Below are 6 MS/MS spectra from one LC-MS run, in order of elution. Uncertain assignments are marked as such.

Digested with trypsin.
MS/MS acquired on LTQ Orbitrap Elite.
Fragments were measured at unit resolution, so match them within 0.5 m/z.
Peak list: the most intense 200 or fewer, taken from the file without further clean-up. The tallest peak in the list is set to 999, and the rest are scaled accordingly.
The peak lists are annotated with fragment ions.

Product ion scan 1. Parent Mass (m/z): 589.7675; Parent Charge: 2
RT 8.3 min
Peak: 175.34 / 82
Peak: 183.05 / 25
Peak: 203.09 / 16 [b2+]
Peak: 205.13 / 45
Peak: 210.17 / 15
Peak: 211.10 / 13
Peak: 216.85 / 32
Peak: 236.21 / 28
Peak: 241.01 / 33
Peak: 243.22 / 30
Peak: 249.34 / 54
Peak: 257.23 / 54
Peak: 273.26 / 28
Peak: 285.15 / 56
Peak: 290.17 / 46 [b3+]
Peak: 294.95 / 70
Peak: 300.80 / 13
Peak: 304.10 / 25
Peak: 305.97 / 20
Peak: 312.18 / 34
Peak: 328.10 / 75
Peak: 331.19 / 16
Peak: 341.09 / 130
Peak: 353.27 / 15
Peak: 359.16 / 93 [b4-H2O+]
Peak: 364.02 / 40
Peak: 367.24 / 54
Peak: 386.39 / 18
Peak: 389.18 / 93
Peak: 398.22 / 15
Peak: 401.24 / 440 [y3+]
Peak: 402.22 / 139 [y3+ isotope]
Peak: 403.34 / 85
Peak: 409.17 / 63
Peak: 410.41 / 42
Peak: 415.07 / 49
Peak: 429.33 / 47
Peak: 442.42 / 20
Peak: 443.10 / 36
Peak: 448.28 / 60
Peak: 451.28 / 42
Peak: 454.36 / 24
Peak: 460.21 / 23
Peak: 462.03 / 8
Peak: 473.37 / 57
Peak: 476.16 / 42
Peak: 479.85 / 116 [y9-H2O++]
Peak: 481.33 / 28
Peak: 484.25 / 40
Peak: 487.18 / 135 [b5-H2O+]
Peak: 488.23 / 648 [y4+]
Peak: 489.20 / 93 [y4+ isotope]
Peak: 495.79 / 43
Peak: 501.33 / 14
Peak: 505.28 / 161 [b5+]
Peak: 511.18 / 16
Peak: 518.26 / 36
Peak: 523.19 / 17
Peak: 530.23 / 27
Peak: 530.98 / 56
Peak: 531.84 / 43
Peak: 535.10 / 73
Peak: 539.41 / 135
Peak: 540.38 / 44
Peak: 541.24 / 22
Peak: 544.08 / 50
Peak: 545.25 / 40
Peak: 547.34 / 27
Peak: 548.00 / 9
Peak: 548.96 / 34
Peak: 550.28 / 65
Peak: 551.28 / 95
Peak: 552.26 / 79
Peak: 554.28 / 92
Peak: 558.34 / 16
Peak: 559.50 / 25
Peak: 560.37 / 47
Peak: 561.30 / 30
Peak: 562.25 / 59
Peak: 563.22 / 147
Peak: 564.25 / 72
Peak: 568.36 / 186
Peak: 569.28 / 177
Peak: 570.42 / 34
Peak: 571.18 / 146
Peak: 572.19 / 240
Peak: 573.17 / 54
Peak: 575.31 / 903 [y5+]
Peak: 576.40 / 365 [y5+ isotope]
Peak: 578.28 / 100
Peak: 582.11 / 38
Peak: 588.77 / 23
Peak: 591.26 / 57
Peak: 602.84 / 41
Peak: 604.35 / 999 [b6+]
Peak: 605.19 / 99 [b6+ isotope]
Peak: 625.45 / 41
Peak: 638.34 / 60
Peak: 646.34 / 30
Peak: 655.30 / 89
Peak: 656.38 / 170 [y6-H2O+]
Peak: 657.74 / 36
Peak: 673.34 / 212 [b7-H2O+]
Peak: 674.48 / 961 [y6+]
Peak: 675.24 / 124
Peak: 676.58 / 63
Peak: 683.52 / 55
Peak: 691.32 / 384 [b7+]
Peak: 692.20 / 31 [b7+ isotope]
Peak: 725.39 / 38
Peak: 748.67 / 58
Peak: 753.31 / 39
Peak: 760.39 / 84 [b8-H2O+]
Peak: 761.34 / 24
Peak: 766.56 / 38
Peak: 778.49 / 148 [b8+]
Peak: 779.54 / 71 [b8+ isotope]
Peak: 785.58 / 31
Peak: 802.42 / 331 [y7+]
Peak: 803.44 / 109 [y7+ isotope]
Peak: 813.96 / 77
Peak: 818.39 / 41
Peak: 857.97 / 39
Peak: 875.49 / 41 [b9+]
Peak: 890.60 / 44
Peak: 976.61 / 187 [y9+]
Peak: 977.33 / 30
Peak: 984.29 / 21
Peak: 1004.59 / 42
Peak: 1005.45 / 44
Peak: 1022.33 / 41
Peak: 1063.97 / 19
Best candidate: SDSSQVSSPER
Assignment confidence: 99%
Chemical formula: C45H75N15O22
Bond coverage: 8 of 10
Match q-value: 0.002
From protein: Caprin family member 2 (Caprin2, A0ABK0M449)
Observed mass: 1177.520 Da
Cleavage: one end was not made by the enzyme

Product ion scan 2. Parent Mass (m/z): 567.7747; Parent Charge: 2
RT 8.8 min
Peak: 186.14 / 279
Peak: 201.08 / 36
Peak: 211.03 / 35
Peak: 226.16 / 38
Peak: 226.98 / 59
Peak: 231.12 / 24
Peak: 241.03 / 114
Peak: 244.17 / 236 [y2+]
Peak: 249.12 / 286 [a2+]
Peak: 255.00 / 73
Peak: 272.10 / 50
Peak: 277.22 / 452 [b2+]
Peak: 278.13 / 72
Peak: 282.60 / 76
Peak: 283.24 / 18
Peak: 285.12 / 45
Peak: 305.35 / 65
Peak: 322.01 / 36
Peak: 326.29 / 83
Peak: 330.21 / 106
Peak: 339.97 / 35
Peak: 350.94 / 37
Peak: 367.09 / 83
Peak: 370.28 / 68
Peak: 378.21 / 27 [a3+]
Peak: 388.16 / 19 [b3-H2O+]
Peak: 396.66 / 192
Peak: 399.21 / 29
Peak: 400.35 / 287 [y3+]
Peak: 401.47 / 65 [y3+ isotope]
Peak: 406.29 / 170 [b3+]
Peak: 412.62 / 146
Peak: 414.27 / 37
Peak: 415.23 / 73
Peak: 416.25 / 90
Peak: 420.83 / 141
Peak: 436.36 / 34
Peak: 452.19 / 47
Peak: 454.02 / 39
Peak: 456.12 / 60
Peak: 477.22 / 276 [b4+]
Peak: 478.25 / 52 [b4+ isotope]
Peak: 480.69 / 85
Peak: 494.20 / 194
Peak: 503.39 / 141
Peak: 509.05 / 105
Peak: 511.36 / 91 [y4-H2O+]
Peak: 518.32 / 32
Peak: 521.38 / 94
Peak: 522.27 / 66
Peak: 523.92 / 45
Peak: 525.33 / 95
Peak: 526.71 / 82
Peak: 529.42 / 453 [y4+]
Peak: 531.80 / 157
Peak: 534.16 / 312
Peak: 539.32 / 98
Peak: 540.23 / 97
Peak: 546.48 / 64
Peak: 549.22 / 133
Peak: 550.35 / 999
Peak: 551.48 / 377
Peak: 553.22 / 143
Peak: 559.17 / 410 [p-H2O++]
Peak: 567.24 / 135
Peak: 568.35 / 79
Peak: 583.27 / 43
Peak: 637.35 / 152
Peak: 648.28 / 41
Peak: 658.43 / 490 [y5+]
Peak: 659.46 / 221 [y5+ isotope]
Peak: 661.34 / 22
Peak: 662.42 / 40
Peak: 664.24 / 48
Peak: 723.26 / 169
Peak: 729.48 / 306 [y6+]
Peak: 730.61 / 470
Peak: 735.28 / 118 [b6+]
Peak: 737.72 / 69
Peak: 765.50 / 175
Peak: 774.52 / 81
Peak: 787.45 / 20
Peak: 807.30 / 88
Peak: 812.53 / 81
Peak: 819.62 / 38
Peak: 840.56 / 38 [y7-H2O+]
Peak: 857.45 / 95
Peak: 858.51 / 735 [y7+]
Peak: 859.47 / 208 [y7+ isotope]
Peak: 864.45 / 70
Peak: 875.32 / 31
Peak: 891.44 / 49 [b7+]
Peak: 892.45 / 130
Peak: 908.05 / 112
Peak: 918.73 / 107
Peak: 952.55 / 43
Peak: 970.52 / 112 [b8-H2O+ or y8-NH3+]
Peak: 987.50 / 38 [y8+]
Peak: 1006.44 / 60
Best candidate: FQ[+0.9840]EAEERPK
Assignment confidence: 99%
Chemical formula: C49H75N13O18
Bond coverage: 7 of 8
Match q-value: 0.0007
Observed mass: 1133.535 Da

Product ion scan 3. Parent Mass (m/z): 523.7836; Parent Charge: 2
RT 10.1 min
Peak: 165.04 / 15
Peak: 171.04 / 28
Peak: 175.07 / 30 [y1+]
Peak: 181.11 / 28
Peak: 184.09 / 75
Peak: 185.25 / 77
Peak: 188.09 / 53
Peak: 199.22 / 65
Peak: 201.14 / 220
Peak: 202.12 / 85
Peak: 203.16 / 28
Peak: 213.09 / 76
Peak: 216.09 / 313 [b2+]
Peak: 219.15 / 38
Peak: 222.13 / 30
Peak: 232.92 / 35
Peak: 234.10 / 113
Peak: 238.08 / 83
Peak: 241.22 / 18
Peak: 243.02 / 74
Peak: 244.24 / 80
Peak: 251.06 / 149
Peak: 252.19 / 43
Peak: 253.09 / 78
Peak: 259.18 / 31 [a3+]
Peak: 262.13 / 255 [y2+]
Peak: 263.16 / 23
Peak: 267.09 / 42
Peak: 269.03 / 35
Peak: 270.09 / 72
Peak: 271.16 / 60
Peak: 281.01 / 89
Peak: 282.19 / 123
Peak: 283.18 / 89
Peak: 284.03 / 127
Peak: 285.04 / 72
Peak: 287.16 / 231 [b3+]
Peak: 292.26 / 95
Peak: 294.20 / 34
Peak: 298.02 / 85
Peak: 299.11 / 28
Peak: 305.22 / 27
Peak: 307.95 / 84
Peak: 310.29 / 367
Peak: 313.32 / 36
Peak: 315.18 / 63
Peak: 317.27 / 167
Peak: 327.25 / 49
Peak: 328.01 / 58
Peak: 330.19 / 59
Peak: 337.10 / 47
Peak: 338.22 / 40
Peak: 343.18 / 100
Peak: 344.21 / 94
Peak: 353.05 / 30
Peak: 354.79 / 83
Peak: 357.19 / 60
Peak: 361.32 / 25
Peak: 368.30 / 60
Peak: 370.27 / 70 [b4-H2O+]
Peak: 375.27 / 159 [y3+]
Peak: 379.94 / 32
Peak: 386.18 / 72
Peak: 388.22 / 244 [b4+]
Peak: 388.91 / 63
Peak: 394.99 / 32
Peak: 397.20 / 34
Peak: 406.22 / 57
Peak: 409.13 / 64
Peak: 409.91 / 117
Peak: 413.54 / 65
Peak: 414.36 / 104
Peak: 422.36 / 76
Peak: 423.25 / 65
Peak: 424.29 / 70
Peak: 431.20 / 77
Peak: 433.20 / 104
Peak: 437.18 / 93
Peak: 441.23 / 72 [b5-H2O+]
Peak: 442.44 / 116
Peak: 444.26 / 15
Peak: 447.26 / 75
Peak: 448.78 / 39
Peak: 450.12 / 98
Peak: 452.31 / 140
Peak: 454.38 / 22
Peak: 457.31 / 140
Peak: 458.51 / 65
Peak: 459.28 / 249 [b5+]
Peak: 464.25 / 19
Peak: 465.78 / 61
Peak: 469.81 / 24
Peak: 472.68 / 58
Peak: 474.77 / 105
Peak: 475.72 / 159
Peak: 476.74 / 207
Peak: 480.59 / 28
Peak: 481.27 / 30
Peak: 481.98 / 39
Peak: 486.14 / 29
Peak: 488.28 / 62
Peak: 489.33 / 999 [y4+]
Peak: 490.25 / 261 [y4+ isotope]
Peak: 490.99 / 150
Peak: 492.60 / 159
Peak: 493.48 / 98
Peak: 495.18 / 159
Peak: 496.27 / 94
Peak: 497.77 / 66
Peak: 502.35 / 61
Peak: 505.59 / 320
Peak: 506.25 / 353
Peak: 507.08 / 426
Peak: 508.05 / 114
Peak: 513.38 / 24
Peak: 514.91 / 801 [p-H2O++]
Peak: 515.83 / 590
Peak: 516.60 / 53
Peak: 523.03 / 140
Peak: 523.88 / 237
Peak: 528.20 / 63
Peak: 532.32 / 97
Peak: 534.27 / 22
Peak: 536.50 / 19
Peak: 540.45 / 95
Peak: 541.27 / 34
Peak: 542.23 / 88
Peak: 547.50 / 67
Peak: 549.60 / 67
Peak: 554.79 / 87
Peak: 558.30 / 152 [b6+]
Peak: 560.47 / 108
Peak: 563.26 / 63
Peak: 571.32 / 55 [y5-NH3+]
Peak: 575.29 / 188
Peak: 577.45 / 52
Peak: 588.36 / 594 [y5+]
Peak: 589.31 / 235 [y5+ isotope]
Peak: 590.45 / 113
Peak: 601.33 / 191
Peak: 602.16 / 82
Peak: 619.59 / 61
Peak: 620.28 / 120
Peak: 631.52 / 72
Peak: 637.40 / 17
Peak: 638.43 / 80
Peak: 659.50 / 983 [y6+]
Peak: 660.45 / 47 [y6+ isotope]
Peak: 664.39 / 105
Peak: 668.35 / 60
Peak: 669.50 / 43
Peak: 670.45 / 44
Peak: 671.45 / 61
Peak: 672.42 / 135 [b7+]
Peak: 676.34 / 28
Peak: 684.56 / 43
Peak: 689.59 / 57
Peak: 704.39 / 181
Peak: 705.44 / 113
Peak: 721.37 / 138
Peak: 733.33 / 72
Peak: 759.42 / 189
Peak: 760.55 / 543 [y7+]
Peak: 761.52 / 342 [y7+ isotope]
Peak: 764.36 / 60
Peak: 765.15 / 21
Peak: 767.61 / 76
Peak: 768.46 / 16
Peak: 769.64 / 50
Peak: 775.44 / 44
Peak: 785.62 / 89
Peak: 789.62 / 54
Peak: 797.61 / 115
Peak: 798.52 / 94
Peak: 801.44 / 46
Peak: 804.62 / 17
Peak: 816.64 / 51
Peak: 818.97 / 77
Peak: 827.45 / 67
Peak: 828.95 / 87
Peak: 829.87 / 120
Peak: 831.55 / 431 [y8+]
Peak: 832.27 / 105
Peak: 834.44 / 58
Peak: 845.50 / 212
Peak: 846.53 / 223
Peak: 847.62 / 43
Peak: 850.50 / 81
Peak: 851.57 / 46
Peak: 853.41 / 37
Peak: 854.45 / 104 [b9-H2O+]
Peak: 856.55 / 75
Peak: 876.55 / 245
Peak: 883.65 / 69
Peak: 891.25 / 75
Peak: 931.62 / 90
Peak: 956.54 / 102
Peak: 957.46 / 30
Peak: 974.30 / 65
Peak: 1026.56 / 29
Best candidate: TNATAVNISR
Assignment confidence: 99%
Chemical formula: C42H75N15O16
Bond coverage: 8 of 9
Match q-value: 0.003
Observed mass: 1045.553 Da

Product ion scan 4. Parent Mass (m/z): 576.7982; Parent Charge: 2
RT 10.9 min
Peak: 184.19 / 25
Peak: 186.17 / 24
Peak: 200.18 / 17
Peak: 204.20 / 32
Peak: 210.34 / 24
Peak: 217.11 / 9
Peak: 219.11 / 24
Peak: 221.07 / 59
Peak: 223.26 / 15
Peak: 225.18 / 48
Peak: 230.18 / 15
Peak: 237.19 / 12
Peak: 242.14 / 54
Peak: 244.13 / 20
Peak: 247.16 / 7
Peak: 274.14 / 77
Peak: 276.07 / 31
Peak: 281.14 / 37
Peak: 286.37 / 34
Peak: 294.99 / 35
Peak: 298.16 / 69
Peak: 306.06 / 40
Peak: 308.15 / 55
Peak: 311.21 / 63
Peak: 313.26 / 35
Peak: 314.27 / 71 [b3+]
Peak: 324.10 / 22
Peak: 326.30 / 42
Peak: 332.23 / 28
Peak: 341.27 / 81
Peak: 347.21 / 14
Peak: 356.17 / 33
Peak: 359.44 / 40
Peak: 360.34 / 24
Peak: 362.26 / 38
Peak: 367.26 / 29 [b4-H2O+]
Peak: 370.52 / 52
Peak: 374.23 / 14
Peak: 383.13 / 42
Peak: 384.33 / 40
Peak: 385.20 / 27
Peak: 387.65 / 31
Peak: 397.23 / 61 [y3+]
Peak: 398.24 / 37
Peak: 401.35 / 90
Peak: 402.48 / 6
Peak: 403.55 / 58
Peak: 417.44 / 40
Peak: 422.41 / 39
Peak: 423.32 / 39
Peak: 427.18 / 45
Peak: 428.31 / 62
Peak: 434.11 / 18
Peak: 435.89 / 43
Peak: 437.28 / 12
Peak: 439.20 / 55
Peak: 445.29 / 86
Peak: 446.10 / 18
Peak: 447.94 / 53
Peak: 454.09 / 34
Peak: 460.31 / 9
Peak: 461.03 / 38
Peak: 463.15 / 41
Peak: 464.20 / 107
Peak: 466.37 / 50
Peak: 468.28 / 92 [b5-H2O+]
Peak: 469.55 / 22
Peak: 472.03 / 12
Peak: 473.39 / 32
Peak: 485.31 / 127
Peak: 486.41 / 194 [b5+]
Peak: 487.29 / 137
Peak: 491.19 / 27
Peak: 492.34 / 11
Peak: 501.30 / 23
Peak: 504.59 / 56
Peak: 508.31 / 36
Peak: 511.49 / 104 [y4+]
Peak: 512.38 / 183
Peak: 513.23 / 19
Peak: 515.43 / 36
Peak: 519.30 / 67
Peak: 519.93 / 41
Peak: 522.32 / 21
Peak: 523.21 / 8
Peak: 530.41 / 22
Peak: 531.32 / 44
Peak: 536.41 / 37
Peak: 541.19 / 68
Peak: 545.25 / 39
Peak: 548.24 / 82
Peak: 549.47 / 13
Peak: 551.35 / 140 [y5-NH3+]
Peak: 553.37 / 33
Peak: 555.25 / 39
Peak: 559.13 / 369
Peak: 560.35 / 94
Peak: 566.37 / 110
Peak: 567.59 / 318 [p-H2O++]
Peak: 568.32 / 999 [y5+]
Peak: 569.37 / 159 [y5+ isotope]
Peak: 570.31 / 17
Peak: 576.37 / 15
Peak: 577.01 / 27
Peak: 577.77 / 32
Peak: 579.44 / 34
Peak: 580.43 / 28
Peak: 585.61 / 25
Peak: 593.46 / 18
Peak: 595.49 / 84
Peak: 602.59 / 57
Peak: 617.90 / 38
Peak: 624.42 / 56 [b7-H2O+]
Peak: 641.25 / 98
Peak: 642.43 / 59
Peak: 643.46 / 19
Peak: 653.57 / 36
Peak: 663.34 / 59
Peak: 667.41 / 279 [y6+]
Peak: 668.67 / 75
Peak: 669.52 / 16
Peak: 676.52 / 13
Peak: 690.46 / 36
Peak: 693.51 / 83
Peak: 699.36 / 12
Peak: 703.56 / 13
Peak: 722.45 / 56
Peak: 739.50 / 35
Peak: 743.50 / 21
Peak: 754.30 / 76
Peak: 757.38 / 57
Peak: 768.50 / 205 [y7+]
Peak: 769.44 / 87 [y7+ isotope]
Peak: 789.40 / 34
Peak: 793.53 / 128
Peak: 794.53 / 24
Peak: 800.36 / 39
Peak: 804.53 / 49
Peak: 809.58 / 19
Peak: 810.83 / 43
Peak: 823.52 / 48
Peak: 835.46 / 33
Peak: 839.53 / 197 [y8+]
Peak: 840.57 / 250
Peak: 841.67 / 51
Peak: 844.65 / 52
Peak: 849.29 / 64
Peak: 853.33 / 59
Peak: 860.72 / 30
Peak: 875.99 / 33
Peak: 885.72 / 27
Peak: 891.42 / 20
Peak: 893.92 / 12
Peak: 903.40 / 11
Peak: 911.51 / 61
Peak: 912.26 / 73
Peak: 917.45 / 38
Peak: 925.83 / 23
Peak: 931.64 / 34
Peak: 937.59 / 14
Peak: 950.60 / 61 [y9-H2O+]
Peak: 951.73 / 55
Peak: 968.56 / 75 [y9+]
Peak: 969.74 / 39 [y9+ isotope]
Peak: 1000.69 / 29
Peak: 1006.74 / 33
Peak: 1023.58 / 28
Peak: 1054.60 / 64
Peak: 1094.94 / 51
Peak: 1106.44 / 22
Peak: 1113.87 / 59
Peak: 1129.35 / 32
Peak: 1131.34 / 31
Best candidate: ALQ[+0.9840]ATVGNSYK
Assignment confidence: 80%
Alternative assignments: ALQATVGN[+0.9840]SYK (10%)
The fragments leave the site open.
Observed mass: 1151.582 Da

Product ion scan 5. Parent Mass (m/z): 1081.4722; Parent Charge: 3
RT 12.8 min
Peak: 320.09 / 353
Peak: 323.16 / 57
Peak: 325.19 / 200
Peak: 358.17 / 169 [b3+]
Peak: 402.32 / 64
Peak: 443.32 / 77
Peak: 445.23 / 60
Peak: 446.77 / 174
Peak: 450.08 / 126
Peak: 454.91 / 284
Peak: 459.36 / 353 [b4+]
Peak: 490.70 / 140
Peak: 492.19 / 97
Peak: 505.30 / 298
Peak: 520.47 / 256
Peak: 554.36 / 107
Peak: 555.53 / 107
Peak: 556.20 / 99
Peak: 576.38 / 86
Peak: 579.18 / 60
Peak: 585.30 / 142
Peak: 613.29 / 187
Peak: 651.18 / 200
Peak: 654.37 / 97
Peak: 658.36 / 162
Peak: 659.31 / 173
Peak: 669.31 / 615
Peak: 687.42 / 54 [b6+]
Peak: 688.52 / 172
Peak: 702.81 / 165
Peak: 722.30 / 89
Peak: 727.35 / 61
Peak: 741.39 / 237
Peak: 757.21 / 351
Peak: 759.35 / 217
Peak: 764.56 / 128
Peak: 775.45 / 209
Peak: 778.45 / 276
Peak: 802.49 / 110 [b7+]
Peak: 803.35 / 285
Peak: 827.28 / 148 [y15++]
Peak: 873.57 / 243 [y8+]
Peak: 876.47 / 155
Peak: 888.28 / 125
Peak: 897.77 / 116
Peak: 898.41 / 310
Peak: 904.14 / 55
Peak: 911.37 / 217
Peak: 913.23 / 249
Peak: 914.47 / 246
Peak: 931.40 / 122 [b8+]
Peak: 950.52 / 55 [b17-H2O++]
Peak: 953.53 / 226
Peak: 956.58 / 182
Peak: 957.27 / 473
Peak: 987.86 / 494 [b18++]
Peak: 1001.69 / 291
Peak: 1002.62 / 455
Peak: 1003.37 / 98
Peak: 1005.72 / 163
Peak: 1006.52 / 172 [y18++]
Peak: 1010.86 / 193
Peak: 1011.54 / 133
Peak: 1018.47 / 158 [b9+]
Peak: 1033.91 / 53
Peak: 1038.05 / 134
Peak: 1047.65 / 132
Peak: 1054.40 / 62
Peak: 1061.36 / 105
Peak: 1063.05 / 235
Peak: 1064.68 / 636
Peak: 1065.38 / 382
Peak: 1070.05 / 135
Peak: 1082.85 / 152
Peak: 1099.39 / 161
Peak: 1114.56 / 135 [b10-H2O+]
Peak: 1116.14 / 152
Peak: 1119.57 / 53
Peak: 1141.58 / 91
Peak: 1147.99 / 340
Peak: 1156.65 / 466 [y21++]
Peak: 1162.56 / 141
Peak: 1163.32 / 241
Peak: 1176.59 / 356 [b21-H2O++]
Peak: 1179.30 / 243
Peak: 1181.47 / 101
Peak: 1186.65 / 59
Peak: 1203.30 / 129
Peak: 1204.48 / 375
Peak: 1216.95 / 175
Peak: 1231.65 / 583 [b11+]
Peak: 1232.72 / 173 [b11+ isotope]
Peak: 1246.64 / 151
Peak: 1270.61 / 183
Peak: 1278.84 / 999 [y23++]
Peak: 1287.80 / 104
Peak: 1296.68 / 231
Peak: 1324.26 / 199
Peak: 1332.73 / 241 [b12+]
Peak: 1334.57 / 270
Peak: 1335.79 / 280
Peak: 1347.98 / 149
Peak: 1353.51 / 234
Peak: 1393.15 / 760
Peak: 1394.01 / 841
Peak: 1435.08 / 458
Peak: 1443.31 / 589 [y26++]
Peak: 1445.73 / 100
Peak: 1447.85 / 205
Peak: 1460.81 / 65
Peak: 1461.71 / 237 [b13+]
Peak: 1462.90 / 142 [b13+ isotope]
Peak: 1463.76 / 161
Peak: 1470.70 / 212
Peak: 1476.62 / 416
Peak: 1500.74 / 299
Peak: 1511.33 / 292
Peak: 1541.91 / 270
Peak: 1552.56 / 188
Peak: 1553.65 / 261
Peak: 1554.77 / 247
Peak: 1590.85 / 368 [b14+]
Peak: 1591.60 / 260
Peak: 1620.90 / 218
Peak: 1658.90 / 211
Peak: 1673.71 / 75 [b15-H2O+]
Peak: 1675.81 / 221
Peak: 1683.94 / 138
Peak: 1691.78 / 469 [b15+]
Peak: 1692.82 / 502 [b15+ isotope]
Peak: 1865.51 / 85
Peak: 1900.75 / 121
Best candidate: DELTDLDQ[+0.9840]SNVTEETPEGEEHPVADTENK
Assignment confidence: 60%
Observed mass: 3241.395 Da

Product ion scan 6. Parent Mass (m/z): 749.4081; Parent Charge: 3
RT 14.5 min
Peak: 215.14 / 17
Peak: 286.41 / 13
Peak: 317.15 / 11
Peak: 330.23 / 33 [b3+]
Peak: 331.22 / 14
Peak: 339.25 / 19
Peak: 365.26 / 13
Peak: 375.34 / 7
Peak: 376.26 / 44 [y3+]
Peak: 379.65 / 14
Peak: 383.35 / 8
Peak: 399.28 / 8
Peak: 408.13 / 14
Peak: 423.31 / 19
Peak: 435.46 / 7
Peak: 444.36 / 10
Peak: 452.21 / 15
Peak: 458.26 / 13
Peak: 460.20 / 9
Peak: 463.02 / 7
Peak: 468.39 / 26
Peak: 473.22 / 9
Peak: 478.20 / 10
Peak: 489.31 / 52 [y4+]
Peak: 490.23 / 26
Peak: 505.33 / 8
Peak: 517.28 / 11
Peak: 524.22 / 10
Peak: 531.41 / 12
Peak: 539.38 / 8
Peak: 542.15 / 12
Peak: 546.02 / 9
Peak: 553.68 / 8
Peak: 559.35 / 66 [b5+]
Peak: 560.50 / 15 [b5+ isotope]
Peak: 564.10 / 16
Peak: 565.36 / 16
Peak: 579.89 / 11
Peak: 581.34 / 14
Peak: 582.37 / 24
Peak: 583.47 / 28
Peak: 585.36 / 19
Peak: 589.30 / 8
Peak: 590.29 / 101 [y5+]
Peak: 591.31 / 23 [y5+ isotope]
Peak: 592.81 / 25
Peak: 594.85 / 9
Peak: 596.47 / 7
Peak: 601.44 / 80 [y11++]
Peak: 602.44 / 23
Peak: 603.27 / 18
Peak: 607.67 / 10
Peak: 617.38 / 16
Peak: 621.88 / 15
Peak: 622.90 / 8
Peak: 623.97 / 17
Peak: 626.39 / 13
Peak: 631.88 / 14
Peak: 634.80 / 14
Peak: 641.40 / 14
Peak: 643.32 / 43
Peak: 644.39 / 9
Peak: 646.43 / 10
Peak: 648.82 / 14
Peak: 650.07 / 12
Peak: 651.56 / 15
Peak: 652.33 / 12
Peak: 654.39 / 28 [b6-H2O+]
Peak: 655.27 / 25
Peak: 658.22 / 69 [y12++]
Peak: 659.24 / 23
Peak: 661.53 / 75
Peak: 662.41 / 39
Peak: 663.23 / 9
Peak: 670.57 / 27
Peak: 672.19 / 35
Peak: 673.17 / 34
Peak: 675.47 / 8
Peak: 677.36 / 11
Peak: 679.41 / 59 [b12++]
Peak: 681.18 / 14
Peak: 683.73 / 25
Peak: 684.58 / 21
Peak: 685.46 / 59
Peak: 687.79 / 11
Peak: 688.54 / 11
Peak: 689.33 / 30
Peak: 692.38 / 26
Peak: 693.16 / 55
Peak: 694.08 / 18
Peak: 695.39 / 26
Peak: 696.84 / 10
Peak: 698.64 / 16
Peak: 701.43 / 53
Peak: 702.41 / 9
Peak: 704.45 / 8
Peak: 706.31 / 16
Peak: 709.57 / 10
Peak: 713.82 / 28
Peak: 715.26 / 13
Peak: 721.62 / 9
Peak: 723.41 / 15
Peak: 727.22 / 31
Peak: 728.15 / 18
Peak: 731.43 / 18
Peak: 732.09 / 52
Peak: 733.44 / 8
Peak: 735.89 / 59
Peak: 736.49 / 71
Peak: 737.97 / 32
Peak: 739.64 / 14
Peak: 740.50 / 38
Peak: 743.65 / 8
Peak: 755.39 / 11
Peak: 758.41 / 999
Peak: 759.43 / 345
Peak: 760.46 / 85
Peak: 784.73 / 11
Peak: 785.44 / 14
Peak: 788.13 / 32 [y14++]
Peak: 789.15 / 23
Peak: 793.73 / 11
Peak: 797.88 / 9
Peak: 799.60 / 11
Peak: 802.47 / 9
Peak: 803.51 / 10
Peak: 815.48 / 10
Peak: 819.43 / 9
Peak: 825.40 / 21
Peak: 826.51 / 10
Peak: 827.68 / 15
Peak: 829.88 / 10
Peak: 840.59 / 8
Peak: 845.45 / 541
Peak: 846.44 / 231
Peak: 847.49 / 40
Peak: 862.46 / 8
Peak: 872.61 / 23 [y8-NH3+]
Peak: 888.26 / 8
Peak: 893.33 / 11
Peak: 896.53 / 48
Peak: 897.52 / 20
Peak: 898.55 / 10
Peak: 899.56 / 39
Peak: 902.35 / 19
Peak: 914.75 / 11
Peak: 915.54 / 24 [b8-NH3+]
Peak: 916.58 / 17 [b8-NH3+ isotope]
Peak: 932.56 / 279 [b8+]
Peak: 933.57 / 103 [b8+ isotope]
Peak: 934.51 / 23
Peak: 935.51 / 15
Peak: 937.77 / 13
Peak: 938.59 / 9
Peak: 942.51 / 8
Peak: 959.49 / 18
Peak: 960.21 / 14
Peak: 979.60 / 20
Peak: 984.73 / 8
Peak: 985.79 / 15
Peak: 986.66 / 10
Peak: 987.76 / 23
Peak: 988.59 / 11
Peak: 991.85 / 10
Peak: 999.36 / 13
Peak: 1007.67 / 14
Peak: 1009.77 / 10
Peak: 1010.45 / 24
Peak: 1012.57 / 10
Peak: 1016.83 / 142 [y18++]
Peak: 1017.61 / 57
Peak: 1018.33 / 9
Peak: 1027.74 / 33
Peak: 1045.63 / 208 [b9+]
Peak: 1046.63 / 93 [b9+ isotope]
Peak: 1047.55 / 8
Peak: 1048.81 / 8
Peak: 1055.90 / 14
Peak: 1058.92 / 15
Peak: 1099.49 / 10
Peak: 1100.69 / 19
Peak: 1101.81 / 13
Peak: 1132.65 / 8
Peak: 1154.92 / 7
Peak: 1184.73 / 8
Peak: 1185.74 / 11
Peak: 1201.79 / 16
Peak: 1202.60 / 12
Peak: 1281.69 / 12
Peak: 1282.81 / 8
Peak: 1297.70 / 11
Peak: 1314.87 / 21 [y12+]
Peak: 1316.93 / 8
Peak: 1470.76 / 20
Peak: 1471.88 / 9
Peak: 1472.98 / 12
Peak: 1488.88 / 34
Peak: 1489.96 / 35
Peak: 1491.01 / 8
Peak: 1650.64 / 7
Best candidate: TLDNDIM[+15.9949]LIKLASP[+15.9949]VTLNSR
Assignment confidence: 70%
Observed mass: 2245.202 Da